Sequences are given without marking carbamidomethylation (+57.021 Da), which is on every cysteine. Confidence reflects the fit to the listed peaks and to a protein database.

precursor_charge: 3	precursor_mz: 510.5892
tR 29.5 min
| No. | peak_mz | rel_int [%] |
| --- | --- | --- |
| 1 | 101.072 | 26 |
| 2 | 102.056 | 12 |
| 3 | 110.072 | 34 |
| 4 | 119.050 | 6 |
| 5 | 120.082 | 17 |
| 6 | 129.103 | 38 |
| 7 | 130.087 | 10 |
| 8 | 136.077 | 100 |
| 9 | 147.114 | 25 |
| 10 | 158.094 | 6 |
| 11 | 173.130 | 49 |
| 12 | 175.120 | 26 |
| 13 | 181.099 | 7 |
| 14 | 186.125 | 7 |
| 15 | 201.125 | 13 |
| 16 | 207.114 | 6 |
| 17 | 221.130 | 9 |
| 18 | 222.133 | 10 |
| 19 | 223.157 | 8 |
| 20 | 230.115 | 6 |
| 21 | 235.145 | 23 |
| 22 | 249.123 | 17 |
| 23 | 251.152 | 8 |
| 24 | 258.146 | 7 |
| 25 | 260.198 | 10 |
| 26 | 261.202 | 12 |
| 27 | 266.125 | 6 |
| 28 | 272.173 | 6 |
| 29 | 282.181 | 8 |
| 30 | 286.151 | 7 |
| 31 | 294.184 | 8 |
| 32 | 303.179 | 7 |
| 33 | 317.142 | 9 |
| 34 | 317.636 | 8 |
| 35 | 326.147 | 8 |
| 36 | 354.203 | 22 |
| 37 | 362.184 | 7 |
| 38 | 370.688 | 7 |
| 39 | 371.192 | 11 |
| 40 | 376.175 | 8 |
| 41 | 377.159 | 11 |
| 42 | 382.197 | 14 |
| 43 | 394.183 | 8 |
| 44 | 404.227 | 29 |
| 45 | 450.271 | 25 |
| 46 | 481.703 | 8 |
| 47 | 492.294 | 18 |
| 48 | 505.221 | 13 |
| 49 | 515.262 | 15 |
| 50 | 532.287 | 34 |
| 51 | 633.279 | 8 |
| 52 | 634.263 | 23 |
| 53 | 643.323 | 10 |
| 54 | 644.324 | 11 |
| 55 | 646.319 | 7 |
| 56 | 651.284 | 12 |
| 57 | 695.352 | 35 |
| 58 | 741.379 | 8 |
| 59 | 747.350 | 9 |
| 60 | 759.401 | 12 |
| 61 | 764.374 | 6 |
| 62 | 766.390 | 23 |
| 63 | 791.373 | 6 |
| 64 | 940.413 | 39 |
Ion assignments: 136.077 [imm(Y)] | 695.352 [y5] | 110.072 [imm(H)] | 532.287 [y4] | 404.227 [y3] | 175.120 [y1] | 101.072 [a1] | 634.263 [b5-NH3] | 766.390 [y6] | 515.262 [y4-NH3] | 505.221 [b4-NH3] | 651.284 [b5] | 102.056 [imm(E)] | 371.192 [QEL internal] | 377.159 [b3-NH3] | 317.142 [b5-H2O++] | 747.350 [b6-NH3] | 376.175 [b3-H2O] | 317.636 [b5-NH3++] | 326.147 [b5++] | 394.183 [b3] | 633.279 [b5-H2O] | 303.179 [y2] | 286.151 [y2-NH3] | 230.115 [QT internal] | 764.374 [b6] | 266.125 [QH internal] | 158.094 [y1-NH3]
Shortlist:
1) QQHQELAYQTQR: 99%
Chemical formula: C64H100N22O22; Measured neutral mass: 1528.746 Da

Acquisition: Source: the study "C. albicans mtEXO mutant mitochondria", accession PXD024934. Organism: Candida albicans. Experimental condition: material: isolated mitochondria; extract: FASP trypsin digest. The peptides come from proteins digested with trypsin. The fragmentation method was HCD, and the measurements were made on LTQ Orbitrap Elite.